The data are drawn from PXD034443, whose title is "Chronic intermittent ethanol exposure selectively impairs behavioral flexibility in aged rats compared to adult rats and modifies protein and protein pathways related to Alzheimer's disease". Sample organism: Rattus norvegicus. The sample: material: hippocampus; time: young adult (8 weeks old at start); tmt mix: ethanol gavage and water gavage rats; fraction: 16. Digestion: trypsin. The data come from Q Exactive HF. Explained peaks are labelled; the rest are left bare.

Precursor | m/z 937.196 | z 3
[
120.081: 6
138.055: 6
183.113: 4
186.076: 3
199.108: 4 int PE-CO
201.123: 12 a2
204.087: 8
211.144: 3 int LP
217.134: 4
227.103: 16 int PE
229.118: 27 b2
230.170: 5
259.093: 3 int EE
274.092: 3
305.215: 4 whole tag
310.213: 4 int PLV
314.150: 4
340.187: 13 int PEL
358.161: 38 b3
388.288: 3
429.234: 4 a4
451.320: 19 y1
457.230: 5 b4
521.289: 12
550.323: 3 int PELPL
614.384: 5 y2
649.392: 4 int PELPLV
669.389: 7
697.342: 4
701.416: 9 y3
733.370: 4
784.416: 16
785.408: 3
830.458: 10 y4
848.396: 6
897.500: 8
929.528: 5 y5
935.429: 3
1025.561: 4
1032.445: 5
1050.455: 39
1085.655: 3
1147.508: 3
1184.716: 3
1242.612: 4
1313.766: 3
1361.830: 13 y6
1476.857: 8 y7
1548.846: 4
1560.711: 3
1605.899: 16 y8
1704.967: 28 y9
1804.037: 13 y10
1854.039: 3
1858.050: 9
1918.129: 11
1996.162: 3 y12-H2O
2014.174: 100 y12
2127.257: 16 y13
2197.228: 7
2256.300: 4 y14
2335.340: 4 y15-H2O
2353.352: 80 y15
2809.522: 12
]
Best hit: VEEVPELPLVVEDK(+304.21)VESYK(+304.21), 0.99
Chemical formula: C116[13C]14H211N23[15N]4O40
Calculated monoisotopic mass: 2808.5658 Da
Matched intensity: 68%
Bond coverage: 16 of 18
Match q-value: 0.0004
Residues the ladder does not order: V1-E2, P8-L9